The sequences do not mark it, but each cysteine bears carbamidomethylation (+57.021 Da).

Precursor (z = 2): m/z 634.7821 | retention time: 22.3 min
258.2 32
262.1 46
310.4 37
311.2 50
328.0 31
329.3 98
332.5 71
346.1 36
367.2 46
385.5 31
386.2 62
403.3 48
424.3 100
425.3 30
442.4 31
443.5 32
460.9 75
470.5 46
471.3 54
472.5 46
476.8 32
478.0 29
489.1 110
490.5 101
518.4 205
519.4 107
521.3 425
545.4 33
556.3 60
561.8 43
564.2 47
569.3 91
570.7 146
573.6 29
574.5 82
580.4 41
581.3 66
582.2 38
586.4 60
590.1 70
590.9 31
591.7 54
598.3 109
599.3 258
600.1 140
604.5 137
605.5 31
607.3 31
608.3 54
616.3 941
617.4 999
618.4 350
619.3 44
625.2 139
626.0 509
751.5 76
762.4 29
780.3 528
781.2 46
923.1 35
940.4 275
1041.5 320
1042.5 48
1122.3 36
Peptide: AGVTCFN(+0.98)GEGQK
Confidence: 0.98
Modifications: deamidation on N7; Formula: C52H81N15O20S; Precursor mass error: -0.5 ppm; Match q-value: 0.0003
Ions assigned:
258.2,y2-NH3
311.2,b4-H2O
329.3,b4
471.3,b5-H2O
489.1,b5
518.4,y5
521.3,y9++
570.7,y10++
599.3,y11++
608.3,a6
616.3,y6-NH3
626.0,parent-H2O++
751.5,b7
762.4,y7-H2O
780.3,y7
781.2,y7 isotope
940.4,y8
1041.5,y9
1042.5,y9 isotope

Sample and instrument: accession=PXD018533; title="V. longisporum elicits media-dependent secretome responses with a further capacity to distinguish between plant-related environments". The sample material stems from Verticillium longisporum. Experimental condition: strain: Vl43; material: culture supernatant (exoproteome); medium: simulated xylem medium; time: 4 days in test medium after 4 days pre-culture. The digestion used trypsin. The instrument in this experiment was LTQ Orbitrap Velos; ions were fragmented by CID. Fragment m/z values are accurate only to about 0.5.